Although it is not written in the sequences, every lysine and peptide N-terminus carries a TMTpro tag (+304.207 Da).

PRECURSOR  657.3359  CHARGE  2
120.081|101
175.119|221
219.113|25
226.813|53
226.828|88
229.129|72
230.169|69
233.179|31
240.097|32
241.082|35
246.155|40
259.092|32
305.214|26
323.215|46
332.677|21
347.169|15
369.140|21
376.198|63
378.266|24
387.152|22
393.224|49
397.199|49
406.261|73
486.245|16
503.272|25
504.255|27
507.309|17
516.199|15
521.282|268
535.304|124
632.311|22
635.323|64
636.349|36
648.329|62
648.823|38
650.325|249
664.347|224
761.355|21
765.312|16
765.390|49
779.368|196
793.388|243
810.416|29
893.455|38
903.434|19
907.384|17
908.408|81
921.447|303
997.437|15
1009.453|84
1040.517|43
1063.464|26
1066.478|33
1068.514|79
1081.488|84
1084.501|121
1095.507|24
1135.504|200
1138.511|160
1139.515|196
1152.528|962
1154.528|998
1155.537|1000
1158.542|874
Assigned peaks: b5 (921.447), y4 (521.282), y5 (650.325), b4 (793.388), b3 (664.347), y1 (175.119), y6 (779.368), b2 (535.304), immonium F (120.081), y7 (908.408), b6 (1068.514), b1 (406.261), y2-NH3 (229.129), y3-NH3 (376.198), p-H2O^2 (648.329), y3 (393.224), a4 (765.390), a6 (1040.517), y2 (246.155), p-NH3^2 (648.823), a5 (893.455), a3 (636.349), y4-NH3 (504.255), tag ion (305.214), y4-H2O (503.272), a1 (378.266), y5-H2O (632.311), internal EEQ (387.152), internal EEQ-H2O (369.140), y6-H2O (761.355), b5-H2O (903.434), a2 (507.309), internal QFA (347.169)
Top hit: TEEEQFAR, confident
Precursor error: -0.9 ppm | Residues the ladder does not order: none

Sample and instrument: Proteins were digested with trypsin. MS instrument: Orbitrap Fusion Lumos.